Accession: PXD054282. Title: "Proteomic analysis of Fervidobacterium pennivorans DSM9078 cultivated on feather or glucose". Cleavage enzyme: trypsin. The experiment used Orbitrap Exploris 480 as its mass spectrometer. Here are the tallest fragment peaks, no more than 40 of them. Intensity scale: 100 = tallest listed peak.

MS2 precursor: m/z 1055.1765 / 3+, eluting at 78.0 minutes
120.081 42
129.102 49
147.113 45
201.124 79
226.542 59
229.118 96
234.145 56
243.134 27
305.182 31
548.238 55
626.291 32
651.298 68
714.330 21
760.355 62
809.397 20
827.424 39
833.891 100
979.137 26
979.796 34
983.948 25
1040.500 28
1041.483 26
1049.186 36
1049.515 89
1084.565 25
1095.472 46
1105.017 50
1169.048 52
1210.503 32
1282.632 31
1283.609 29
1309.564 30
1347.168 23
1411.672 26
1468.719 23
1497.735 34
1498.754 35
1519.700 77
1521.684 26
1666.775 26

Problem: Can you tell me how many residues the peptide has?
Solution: Number of residues: 27.

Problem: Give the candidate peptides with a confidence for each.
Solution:
  EVIEENLKELNADFPIVDC[Carbamidomethyl]RSEEEASK (0.99)

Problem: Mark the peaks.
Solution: 147.11 = y1 +K, 234.15 = y2 +S, 305.18 = y3 +A, 1095.47 = y9, 548.24 = y9++, 1210.50 = y10 +D, 1309.56 = y11 +V, 1519.70 = y13 +PI, 760.36 = y13++, 1666.78 = y14 +F, 833.89 = y14++, 983.95 = y17++ +NAD, 1040.50 = y18++ +L, 1105.02 = y19++ +E, 1169.05 = y20++ +K, 1282.63 = y22++ +NL, 1411.67 = y24++ +EE, 979.14 = y25+++ +I, 229.12 = b2 +EV, 714.33 = b6, 827.42 = b7 +L, 1084.57 = b9 +KE, 1497.74 = b13, 129.10 = y1-H2O, 809.40 = b7-H2O, 201.12 = a2, 1049.19 = parent-H2O+++, 1049.52 = parent-NH3+++, 243.13 = int(IE), 120.08 = immonium F